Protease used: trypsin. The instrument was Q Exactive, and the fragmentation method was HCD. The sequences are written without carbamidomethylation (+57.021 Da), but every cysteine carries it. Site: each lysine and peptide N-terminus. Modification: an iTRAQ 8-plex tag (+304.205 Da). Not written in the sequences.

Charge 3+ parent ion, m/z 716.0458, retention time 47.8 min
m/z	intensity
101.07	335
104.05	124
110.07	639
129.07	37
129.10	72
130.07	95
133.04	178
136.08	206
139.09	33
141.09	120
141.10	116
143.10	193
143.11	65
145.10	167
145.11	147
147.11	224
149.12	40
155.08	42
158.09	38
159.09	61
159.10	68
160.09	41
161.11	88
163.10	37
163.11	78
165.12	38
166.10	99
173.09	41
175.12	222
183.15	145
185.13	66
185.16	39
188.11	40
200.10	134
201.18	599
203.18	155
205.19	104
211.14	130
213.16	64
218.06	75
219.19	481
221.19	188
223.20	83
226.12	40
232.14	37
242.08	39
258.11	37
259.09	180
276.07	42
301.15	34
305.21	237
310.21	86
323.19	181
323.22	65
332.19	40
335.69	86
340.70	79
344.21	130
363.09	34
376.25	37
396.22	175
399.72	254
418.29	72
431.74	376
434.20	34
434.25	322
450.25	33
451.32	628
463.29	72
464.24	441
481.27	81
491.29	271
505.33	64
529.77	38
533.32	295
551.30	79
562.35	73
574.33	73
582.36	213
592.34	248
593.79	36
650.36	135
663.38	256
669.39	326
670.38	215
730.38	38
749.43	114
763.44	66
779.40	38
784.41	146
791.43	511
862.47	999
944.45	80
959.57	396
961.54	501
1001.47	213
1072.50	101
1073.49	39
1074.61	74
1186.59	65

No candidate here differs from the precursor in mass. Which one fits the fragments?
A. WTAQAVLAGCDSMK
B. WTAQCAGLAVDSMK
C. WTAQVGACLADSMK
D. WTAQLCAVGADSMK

A, which is WTAQAVLAGCDSMK.

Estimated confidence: 99%
Assigned peaks:
451.32,y1
582.36,y2
669.39,y3
784.41,y4
944.45,y5
1001.47,y6
1072.50,y7
491.29,b1
592.34,b2
663.38,b3
791.43,b4
862.47,b5
961.54,b6
1074.61,b7
574.33,b2-H2O
763.44,a4
301.15,int. TAQ
363.09,int. CDS
101.07,Imm-Q
104.05,Imm-M
133.04,Imm-C(cam)
159.09,Imm-W
305.21,whole tag